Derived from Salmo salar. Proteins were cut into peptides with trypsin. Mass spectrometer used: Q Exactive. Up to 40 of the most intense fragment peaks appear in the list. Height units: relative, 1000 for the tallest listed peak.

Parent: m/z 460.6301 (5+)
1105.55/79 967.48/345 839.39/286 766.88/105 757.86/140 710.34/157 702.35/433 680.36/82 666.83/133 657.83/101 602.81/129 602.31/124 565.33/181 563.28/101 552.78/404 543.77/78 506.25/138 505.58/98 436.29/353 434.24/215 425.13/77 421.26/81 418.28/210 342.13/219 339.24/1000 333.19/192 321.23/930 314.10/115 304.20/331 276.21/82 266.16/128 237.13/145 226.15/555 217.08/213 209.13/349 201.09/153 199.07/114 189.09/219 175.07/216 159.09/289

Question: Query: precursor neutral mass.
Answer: Mass (neutral) 2298.114 Da, computed as (m/z − 1.00728) × 5.

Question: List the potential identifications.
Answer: KPLPEDSEAEVHKEFETWK (almost certain)

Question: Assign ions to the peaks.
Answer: 333.19 = y2+, 434.24 = y3+, 563.28 = y4+, 710.34 = y5+, 839.39 = y6+, 552.78 = y8++, 602.31 = y9++, 702.35 = y11++, 766.88 = y12++, 226.15 = b2+, 339.24 = b3+, 436.29 = b4+, 565.33 = b5+, 680.36 = b6+, 543.77 = y8-H2O++, 757.86 = y12-H2O++, 209.13 = b2-NH3+, 321.23 = b3-H2O+, 418.28 = b4-H2O+, 189.09 = int(SE-CO), 199.07 = int(SE-H2O), 201.09 = int(EA), 217.08 = int(SE), 237.13 = int(VH), 266.16 = int(HK), 342.13 = int(PED), 159.09 = immonium W, 602.81 = y9++ isotope

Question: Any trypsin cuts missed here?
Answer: 1: after K13.

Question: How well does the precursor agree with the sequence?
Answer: Compared with the calculated m/z (460.6306), the error amounts to -1.2 ppm.

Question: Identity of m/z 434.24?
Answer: It is y3+ at m/z 434.24: the last 3 residues (TWK), charge 1+.

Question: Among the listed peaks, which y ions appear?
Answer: y2, y3, y4, y5, y6, y8, y9, y11 and y12.